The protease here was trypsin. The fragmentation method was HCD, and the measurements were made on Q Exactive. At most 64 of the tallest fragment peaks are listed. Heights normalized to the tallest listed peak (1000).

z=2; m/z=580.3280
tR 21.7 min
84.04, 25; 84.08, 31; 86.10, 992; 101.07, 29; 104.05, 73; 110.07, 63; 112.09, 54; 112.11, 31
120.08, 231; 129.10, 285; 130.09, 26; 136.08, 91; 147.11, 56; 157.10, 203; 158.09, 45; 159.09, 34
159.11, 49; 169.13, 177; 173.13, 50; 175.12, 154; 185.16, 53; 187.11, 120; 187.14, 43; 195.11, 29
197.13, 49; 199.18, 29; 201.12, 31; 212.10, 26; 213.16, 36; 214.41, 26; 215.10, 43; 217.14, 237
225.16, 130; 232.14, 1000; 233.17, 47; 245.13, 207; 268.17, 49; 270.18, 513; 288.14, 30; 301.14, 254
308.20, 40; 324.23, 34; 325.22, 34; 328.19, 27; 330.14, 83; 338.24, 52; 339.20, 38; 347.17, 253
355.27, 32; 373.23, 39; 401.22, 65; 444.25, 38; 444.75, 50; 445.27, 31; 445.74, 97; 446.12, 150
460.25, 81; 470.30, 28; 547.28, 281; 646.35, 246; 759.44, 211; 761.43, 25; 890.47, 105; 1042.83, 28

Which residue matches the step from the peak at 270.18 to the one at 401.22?
The distance between the peaks is 131.04, which fits the residue mass of methionine (M), 131.04.

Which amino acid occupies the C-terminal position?
That is arginine (R).

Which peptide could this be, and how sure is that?
GVLMLVSIN[+0.9840]GR
Probability: 0.99
Alternative assignments: none

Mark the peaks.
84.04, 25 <?>; 84.08, 31 <?>; 86.10, 992 <immonium L/I>; 101.07, 29 <?>; 104.05, 73 <immonium M>; 110.07, 63 <?>; 112.09, 54 <immonium R-NH3>; 112.11, 31 <?>
120.08, 231 <?>; 129.10, 285 <a2+>; 130.09, 26 <?>; 136.08, 91 <?>; 147.11, 56 <?>; 157.10, 203 <b2+>; 158.09, 45 <y1-NH3+>; 159.09, 34 <?>
159.11, 49 <VS-CO internal>; 169.13, 177 <?>; 173.13, 50 <SI-CO internal>; 175.12, 154 <y1+>; 185.16, 53 <VL-CO internal>; 187.11, 120 <VS internal>; 187.14, 43 <?>; 195.11, 29 <?>
197.13, 49 <?>; 199.18, 29 <?>; 201.12, 31 <SI internal>; 212.10, 26 <?>; 213.16, 36 <VL internal>; 214.41, 26 <?>; 215.10, 43 <?>; 217.14, 237 <LM-CO internal>
225.16, 130 <?>; 232.14, 1000 <y2+>; 233.17, 47 <?>; 245.13, 207 <LM internal>; 268.17, 49 <?>; 270.18, 513 <b3+>; 288.14, 30 <?>; 301.14, 254 <?>
308.20, 40 <?>; 324.23, 34 <?>; 325.22, 34 <?>; 328.19, 27 <?>; 330.14, 83 <y3-NH3+>; 338.24, 52 <?>; 339.20, 38 <?>; 347.17, 253 <y3+>
355.27, 32 <?>; 373.23, 39 <a4+>; 401.22, 65 <b4+>; 444.25, 38 <?>; 444.75, 50 <?>; 445.27, 31 <?>; 445.74, 97 <y8++>; 446.12, 150 <?>
460.25, 81 <y4+>; 470.30, 28 <?>; 547.28, 281 <y5+>; 646.35, 246 <y6+>; 759.44, 211 <y7+>; 761.43, 25 <?>; 890.47, 105 <y8+>; 1042.83, 28 <?>

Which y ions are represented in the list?
y1, y2, y3, y4, y5, y6, y7 and y8.

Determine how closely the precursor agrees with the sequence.
Calc. m/z 580.3288, error -1.4 ppm.

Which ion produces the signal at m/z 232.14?
Assignment for m/z 232.14: y2+, i.e. the last 2 residues (GR), charge 1+.